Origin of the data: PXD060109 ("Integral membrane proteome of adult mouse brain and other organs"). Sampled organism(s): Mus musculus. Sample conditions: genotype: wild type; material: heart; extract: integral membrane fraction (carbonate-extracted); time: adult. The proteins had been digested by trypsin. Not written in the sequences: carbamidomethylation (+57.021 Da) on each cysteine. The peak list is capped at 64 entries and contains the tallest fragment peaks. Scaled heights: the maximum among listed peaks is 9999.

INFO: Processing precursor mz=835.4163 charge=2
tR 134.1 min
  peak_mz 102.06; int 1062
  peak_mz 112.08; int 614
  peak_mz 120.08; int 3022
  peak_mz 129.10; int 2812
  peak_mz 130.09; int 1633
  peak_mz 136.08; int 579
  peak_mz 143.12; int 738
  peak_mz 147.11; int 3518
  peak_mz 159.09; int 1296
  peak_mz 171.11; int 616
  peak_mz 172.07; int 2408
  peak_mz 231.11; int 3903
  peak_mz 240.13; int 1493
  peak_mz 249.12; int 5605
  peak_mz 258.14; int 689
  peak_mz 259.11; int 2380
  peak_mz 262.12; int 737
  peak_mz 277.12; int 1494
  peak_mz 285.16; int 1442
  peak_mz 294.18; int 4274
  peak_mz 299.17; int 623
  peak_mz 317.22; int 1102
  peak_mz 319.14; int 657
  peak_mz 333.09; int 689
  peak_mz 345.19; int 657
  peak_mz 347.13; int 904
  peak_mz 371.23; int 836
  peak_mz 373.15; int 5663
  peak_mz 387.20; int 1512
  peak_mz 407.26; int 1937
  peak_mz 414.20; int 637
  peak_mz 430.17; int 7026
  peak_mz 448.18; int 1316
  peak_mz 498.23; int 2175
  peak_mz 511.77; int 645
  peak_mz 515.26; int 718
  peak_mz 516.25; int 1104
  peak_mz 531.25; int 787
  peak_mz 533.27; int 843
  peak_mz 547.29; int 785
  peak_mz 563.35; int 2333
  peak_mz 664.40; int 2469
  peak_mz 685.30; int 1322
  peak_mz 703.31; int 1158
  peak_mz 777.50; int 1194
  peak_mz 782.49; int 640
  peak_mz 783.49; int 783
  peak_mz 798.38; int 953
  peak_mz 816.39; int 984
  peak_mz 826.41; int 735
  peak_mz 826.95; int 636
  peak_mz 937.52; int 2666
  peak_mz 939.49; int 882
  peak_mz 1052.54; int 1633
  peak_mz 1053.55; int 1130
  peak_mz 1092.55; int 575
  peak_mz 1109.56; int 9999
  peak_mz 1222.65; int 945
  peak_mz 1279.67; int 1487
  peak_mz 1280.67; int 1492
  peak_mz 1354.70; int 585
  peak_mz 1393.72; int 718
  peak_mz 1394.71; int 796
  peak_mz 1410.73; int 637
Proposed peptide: EFNGLGDCLTK[Formyl]IFK - probable, 90%
Modified residues: formylation on K11; Chemical formula: C75H116N18O23S; Matched intensity: 71%; Backbone bonds with an ion: 11 of 13; Source protein: ADP/ATP translocase 1 (Slc25a4, P48962); Species: Mus musculus; Observed mass: 1668.818 Da; Order not shown by the fragments: E1-F2, C8-L9
Peak labels: a1 (102.06), immonium F (120.08), y1-H2O (129.10), y1-NH3 (130.09), GL-CO internal (143.12), y1 (147.11), GL internal (171.11), NG internal (172.07), TK[Formyl]-H2O internal (240.13), a2 (249.12), TK[Formyl] internal (258.14), b2-H2O (259.11), FN internal (262.12), b2 (277.12), NGL internal (285.16), y2 (294.18), FNG internal (319.14), GDC internal (333.09), LTK[Formyl] internal (371.23), b3-H2O (373.15), y3 (407.26), b4-H2O (430.17), b4 (448.18), y4 (563.35), y5 (664.40), precursor-H2O++ (826.41), y7 (937.52), y8 (1052.54), y9 (1109.56), y10 (1222.65), y11 (1279.67), y11 isotope (1280.67), y12 (1393.72)